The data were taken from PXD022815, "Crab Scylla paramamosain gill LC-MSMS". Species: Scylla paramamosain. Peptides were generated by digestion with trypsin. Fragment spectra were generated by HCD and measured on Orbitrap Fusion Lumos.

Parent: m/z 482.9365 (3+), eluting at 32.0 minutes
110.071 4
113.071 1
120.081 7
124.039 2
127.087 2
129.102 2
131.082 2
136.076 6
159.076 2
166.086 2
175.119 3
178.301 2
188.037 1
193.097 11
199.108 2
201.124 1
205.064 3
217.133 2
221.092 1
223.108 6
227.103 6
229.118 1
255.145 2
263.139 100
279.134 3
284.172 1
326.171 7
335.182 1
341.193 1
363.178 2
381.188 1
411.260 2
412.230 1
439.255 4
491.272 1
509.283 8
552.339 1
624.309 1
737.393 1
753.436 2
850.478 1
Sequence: GTPEVIILDPAGHK (prob. 0.90)
Monoisotopic mass: 1445.7878 Da | Mass error: -0.1 ppm | Intensity explained: 13% | Cleavages seen: 8 of 13 | Protein: Calponin-homology (CH) domain-containing protein (O3P69_012876, A0AAW0TUK1) | Location: 408-421 | Species: Scylla paramamosain
Peak assignments: 284.172: y2 +HK, 341.193: y3 +G, 412.230: y4 +A, 509.283: y5 +P, 255.145: y5^2+, 624.309: y6 +D, 737.393: y7 +L, 850.478: y8 +I, 159.076: b2 +GT, 129.102: y1-H2O, 131.082: a2, 110.071: H immonium